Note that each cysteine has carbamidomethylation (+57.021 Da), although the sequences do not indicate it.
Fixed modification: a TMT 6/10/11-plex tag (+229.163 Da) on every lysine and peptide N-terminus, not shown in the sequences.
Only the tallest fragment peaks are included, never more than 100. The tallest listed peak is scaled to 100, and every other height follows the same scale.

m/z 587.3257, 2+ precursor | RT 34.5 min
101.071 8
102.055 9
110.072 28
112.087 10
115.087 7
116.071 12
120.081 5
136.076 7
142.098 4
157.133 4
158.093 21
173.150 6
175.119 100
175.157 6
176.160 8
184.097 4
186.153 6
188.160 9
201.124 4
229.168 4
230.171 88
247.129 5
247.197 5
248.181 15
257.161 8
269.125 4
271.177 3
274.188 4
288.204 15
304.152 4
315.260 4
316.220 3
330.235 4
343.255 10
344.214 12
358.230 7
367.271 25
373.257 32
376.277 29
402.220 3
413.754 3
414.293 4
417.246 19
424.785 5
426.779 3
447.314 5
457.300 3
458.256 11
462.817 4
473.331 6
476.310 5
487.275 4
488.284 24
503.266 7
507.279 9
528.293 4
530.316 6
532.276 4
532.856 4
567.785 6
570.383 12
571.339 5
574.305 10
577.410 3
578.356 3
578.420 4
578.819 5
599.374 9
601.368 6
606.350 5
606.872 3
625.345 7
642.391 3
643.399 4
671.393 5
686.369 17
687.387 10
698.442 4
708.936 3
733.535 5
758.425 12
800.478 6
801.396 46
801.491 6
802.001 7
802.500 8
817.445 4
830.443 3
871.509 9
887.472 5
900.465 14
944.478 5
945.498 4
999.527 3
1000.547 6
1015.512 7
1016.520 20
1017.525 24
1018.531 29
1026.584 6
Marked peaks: 175.119 = y1; 274.188 = y2; 373.257 = y3; 488.284 = y4; 830.443 = y7; 344.214 = b1; 458.256 = b2; 571.339 = b3; 686.369 = b4; 801.396 = b5; 900.465 = b6; 999.527 = b7; 158.093 = y1-NH3; 257.161 = y2-NH3; 316.220 = a1; 578.819 = precursor-NH3 2+; 112.087 = imm(R-NH3); 230.171 = cleaved tag
Sequence: NNIDDVVR (confident)
Molecular formula: C46[13C]4H85N14[15N]O17; Explained intensity: 40%; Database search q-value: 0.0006; Taxon: Oreochromis niloticus; Observed mass: 1172.637 Da

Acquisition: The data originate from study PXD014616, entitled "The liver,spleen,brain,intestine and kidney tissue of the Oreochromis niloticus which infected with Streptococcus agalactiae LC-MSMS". In terms of species, the sample is from Oreochromis niloticus niloticus. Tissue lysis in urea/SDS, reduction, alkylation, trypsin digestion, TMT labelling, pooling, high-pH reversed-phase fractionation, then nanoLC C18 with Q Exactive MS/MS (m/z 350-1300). Digestion enzyme: trypsin. How were the spectra acquired? On Q Exactive, using HCD.